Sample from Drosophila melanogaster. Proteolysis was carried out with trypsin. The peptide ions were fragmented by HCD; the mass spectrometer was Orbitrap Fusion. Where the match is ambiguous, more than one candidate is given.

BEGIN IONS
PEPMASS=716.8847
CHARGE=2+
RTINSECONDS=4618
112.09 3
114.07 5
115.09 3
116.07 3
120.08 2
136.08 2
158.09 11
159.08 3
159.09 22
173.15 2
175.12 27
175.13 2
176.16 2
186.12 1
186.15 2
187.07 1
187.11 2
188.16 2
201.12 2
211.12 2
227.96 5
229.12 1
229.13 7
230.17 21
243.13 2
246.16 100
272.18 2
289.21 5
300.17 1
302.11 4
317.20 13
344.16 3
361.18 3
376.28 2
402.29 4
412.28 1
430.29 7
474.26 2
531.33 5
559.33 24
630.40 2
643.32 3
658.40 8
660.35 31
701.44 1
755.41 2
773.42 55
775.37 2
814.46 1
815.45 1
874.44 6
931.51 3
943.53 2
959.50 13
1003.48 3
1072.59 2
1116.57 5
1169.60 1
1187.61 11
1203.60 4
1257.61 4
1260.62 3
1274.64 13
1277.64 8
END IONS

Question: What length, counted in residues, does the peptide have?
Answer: 10 amino acid residues.

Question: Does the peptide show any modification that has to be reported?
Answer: Yes. The peptide carries the following: a TMT 6/10/11-plex tag on the N-terminus.

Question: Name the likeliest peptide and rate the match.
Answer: [+229.1629]-SLEVDWLDAR - 99%

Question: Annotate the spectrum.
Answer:
- y1+, 175.12
- y2+, 246.16
- y3+, 361.18
- y4+, 474.26
- y5+, 660.35
- y6+, 775.37
- y7+, 874.44
- y8+, 1003.48
- y9+, 1116.57
- b1+, 317.20
- b2+, 430.29
- b3+, 559.33
- b4+, 658.40
- b5+, 773.42
- b6+, 959.50
- b7+, 1072.59
- b8+, 1187.61
- y1-NH3+, 158.09
- y2-NH3+, 229.13
- y3-NH3+, 344.16
- y5-NH3+, 643.32
- b2-H2O+, 412.28
- b5-H2O+, 755.41
- b8-H2O+, 1169.60
- a1+, 289.21
- a2+, 402.29
- a3+, 531.33
- a4+, 630.40
- a6+, 931.51
- int. DA-CO, 159.08
- int. DA, 187.07
- int. EV-CO, 201.12
- int. EV, 229.12
- int. LE, 243.13
- int. WL-CO, 272.18
- int. WL, 300.17
- int. DW, 302.11
- R-NH3 immonium, 112.09
- W immonium, 159.09
- whole tag, 230.17

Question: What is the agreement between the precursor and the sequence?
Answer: That is an error of -0.9 ppm, since the calculated m/z is 716.8853.

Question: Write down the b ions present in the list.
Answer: b1, b2, b3, b4, b5, b6, b7 and b8.

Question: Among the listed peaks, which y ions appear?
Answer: y1, y2, y3, y4, y5, y6, y7, y8 and y9.